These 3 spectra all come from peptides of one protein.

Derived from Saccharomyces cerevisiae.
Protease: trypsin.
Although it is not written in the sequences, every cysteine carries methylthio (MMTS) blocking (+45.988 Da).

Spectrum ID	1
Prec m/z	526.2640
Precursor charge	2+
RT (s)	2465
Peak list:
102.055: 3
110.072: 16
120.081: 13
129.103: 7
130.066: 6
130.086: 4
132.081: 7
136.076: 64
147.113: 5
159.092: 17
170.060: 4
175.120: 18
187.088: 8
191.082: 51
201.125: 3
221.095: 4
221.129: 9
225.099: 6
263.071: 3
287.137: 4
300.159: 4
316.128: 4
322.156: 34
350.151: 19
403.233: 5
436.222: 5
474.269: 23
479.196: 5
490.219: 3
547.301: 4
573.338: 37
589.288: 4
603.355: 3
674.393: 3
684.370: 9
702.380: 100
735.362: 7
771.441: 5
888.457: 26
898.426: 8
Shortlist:
#1 YWEVAVER	very strong
Peak identities: 702.380 = y6 | 136.076 = Imm-Y | 573.338 = y5 | 322.156 = a2 | 888.457 = y7 | 474.269 = y4 | 350.151 = b2 | 175.120 = y1 | 159.092 = Imm-W | 684.370 = y6-18 | 479.196 = b3 | 403.233 = y3 | 436.222 = y7-17^2 | 287.137 = y2-17 | 300.159 = internal-EVA | 316.128 = internal-WE | 102.055 = Imm-E

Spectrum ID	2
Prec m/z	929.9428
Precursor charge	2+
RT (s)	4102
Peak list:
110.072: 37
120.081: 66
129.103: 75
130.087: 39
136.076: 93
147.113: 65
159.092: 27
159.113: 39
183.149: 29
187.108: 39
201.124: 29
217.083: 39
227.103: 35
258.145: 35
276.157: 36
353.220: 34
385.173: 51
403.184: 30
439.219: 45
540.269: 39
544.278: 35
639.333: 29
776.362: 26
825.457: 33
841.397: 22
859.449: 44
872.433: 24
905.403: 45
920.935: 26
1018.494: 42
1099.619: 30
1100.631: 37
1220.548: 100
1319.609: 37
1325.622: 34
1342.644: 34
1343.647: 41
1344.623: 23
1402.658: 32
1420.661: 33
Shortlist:
#1 DRDFLEEISDVTYEK	very strong
Peak identities: 1220.548 = b10 | 136.076 = Imm-Y | 129.103 = y1-18 | 120.081 = Imm-F | 147.113 = y1 | 439.219 = y3 | 905.403 = b7 | 1018.494 = b8 | 130.087 = y1-17 | 540.269 = y4 | 1319.609 = b11 | 276.157 = y2 | 258.145 = y2-18 | 1420.661 = b12 | 1402.658 = b12-18 | 403.184 = internal-SDVT | 639.333 = y5 | 201.124 = internal-IS | 776.362 = b6 | 920.935 = precursor-18^2 | 872.433 = y14^2 | 841.397 = y7

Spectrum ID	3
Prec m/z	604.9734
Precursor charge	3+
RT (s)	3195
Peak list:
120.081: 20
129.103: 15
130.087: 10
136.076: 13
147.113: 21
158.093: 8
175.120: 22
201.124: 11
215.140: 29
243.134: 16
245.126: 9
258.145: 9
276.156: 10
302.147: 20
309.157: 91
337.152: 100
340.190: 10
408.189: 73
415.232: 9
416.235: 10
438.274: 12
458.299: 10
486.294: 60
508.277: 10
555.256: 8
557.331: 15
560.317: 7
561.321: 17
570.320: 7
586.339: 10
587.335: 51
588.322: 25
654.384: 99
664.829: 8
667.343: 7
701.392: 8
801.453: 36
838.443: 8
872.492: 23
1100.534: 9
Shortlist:
#1 IEELDLDFHNEPTLK	very strong
Peak identities: 215.140 = a2 | 147.113 = y1 | 120.081 = Imm-F | 243.134 = b2 | 129.103 = y1-18 | 130.087 = y1-17 | 458.299 = y4 | 1100.534 = y9 | 838.443 = y7 | 664.829 = y11^2 | 570.320 = y5-17

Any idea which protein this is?
Glycerol kinase (GUT1, P32190).

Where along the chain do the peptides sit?
IEELDLDFHNEPTLK (132-146), DRDFLEEISDVTYEK (559-573), YWEVAVER (682-689).

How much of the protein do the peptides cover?
Covered: 38 of 709 residues = 5%.